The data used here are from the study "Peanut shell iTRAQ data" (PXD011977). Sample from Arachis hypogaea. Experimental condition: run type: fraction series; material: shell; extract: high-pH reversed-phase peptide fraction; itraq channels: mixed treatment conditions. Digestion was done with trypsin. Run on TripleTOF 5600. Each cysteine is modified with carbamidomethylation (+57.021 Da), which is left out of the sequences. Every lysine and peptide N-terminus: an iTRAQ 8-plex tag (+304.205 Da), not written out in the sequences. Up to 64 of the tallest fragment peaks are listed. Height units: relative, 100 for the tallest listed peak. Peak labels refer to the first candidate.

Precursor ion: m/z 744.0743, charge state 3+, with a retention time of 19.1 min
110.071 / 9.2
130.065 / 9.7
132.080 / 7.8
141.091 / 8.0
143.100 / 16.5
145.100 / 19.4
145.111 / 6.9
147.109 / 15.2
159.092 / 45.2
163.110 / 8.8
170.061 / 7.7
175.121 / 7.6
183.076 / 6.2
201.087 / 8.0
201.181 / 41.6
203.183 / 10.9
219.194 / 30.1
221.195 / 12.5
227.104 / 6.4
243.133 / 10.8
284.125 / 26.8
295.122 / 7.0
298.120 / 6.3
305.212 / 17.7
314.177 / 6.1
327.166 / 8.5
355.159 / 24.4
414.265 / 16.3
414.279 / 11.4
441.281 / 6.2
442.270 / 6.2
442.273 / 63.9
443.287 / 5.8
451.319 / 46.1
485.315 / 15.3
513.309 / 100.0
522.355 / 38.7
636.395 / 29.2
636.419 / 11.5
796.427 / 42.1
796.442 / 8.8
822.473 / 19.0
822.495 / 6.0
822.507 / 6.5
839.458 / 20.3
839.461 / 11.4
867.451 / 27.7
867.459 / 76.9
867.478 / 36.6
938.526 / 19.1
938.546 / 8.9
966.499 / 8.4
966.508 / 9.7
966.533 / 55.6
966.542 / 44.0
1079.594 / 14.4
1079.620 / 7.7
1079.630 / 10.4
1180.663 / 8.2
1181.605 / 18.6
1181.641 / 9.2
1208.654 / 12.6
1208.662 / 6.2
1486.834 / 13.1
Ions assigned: 451.319 = y1 +K; 522.355 = y2 +A; 636.395 = y3 +N; 822.473 = y4 +W; 442.273 = b1 +H; 513.309 = b2 +A; 796.427 = b5 +PEG; 867.459 = b6 +A; 966.533 = b7 +V; 1079.620 = b8 +L; 1208.654 = b9 +E; 414.279 = a1; 485.315 = a2; 1180.663 = a9; 183.076 = int EA-H2O; 201.087 = int EA; 227.104 = int PE; 243.133 = int LE; 284.125 = int PEG; 355.159 = int APEG; 110.071 = imm(H); 159.092 = imm(W); 305.212 = intact tag
Proposed sequence: HAPEGAVLEAEWNAK 99%
Formula: C86[13C]14H156N26[15N]2O29 | Error: +0.3 ppm | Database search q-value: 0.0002 | Source protein: transketolase (Ahy_B09g099515, A0A444XUY6) | Residues: 396-410 | Species: Arachis hypogaea | Order taken from the database: P3-G5, A10-E11